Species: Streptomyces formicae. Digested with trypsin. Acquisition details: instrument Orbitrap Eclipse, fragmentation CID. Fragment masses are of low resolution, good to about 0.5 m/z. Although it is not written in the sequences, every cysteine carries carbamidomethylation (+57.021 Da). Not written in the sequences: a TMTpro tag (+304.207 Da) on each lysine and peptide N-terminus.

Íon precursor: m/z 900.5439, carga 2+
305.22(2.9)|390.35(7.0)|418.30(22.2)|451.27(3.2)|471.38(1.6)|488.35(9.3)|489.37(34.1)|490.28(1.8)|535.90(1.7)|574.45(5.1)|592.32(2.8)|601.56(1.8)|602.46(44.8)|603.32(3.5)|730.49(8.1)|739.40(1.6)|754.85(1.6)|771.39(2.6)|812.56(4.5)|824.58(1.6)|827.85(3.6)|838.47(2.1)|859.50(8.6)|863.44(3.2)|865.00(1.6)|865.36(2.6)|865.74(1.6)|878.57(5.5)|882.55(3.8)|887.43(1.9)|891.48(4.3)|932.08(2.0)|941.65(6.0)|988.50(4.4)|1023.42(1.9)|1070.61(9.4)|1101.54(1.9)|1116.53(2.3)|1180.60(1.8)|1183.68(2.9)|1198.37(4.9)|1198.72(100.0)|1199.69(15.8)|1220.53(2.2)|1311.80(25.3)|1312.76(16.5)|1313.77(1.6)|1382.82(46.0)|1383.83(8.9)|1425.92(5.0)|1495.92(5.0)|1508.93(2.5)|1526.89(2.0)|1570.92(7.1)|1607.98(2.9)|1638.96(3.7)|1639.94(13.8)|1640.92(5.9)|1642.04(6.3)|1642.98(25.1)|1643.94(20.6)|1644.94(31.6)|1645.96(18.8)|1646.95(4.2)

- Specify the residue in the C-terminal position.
  R (arginine).

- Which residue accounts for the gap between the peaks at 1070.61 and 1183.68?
  The step is 113.07; leucine or isoleucine (L/I) has residue mass 113.08 and matches it.

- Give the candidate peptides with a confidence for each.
  LALPIEELELTVR, 99%

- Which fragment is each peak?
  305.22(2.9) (unknown)|390.35(7.0) (a1)|418.30(22.2) (b1)|451.27(3.2) (unknown)|471.38(1.6) (unknown)|488.35(9.3) (y4)|489.37(34.1) (b2)|490.28(1.8) (b2 13C)|535.90(1.7) (unknown)|574.45(5.1) (a3)|592.32(2.8) (unknown)|601.56(1.8) (unknown)|602.46(44.8) (b3)|603.32(3.5) (b3 13C)|730.49(8.1) (y6)|739.40(1.6) (unknown)|754.85(1.6) (unknown)|771.39(2.6) (unknown)|812.56(4.5) (b5)|824.58(1.6) (unknown)|827.85(3.6) (unknown)|838.47(2.1) (unknown)|859.50(8.6) (y7)|863.44(3.2) (unknown)|865.00(1.6) (unknown)|865.36(2.6) (unknown)|865.74(1.6) (unknown)|878.57(5.5) (unknown)|882.55(3.8) (unknown)|887.43(1.9) (unknown)|891.48(4.3) (precursor-18^2)|932.08(2.0) (unknown)|941.65(6.0) (b6)|988.50(4.4) (y8)|1023.42(1.9) (unknown)|1070.61(9.4) (b7)|1101.54(1.9) (unknown)|1116.53(2.3) (unknown)|1180.60(1.8) (unknown)|1183.68(2.9) (b8)|1198.37(4.9) (unknown)|1198.72(100.0) (y10)|1199.69(15.8) (y10 13C)|1220.53(2.2) (unknown)|1311.80(25.3) (y11)|1312.76(16.5) (unknown)|1313.77(1.6) (unknown)|1382.82(46.0) (y12)|1383.83(8.9) (y12 13C)|1425.92(5.0) (b10)|1495.92(5.0) (unknown)|1508.93(2.5) (b11-18)|1526.89(2.0) (b11)|1570.92(7.1) (unknown)|1607.98(2.9) (b12-18)|1638.96(3.7) (unknown)|1639.94(13.8) (unknown)|1640.92(5.9) (unknown)|1642.04(6.3) (unknown)|1642.98(25.1) (unknown)|1643.94(20.6) (unknown)|1644.94(31.6) (unknown)|1645.96(18.8) (unknown)|1646.95(4.2) (unknown)